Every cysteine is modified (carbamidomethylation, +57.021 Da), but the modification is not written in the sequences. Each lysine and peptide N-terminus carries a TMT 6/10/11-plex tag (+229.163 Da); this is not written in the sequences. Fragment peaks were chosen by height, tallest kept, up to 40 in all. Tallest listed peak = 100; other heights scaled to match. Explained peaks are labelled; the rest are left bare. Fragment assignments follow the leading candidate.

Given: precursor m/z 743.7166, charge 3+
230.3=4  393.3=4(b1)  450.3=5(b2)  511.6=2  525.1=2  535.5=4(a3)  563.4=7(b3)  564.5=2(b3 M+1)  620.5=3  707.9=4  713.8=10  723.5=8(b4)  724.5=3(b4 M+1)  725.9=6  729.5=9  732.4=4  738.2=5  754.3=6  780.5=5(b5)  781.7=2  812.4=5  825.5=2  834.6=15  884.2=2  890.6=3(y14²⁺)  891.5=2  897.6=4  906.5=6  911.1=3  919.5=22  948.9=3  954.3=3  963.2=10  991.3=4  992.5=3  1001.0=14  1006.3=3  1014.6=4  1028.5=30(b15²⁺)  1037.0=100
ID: YGICGPNGCGKSTLMR [0.99]
Mods: only the fixed ones
Taxon: Saccharomyces cerevisiae

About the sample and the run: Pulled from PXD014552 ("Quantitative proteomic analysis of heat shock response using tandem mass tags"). The sample is from Saccharomyces cerevisiae. Experimental condition: run type: fraction series; method: TMT 2-plex, multinotch SPS-MS3, Orbitrap Fusion; fraction: super-fraction 12. The fragment scans are low resolution (about ±0.5 m/z).